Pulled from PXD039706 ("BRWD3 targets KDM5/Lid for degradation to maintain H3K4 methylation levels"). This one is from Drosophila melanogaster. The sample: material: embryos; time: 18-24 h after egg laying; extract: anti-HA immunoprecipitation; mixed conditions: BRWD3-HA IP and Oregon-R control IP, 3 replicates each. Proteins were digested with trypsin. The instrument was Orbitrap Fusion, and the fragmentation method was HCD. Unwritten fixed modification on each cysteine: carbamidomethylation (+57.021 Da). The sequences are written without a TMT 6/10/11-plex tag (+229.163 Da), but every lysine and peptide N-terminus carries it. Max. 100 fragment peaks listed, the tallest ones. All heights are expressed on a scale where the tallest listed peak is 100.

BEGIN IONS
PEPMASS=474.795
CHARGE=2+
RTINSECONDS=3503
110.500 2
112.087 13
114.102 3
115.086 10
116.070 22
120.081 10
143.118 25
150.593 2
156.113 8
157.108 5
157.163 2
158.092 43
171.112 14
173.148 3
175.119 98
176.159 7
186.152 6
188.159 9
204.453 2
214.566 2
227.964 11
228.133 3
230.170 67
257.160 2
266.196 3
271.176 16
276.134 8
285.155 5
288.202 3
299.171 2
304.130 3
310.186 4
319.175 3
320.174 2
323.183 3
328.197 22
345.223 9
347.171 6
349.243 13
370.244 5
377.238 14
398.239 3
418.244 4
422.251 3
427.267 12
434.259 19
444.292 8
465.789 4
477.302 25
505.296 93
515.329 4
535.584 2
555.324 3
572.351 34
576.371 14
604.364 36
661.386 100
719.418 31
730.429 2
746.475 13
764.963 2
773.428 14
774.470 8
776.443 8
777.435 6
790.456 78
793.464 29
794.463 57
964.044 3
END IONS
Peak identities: 175.119 = y1, 288.202 = y2, 345.223 = y3, 444.292 = y4, 515.329 = y5, 572.351 = y6, 377.238 = b1, 434.259 = b2, 505.296 = b3, 604.364 = b4, 661.386 = b5, 774.470 = b6, 157.108 = y1-H2O, 158.092 = y1-NH3, 271.176 = y2-NH3, 328.197 = y3-NH3, 427.267 = y4-NH3, 555.324 = y6-NH3, 349.243 = a1, 477.302 = a3, 576.371 = a4, 746.475 = a6, 465.789 = p-H2O++, 143.118 = int AV-CO, 171.112 = int AV, 228.133 = int GAV, 285.155 = int GAVG, 112.087 = imm R-NH3, 120.081 = imm F, 230.170 = intact tag
Top candidate: FGAVGLR
How sure: 0.99
Other contenders: nothing close
Mods: only the fixed ones
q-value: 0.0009
Precursor neutral mass: 947.575 Da
Residues the ladder does not order: none